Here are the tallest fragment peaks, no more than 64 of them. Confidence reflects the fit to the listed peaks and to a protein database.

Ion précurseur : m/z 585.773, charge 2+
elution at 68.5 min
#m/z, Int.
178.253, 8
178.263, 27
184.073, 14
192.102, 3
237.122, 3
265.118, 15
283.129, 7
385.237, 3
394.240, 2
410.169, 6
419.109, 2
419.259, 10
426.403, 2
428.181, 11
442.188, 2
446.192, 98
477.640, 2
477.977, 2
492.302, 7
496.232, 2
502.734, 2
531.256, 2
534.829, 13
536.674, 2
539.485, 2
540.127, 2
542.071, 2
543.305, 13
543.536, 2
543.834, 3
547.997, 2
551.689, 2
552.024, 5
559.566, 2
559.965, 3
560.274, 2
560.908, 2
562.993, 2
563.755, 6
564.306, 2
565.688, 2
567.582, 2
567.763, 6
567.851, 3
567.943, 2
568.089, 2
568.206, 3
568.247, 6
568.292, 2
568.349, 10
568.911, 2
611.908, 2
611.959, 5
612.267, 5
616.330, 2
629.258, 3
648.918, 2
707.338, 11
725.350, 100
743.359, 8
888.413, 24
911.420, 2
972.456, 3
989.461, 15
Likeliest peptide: YTYPSIYTY (prob. 0.99)
Modified residues: none; Calculated mass: 1169.5281 Da; Cleavages seen: 6 of 8; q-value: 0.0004; Source protein: G-protein coupled receptor 12 (GPR12, P47775); Location: 276-284; Taxon: Homo sapiens; Measured neutral mass: 1169.531 Da; Order taken from the database: Y1-T2, P4-S5
Fragment ions:
- 237.122: a2
- 265.118: b2
- 283.129: y2
- 410.169: b3-H2O
- 428.181: b3
- 446.192: y3
- 612.267: b5
- 707.338: b6-H2O
- 725.350: b6
- 743.359: y6
- 888.413: b7
- 989.461: b8

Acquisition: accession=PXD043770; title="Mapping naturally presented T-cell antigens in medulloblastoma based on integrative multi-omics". Source species: Homo sapiens. Sample details: material: brain tumor tissue; clinical group: medulloblastoma; extract: HLA class I immunoprecipitation (W6/32). The samples were not digested with a protease. The mass spectrometer used was Orbitrap Fusion Lumos, with CID as the fragmentation method.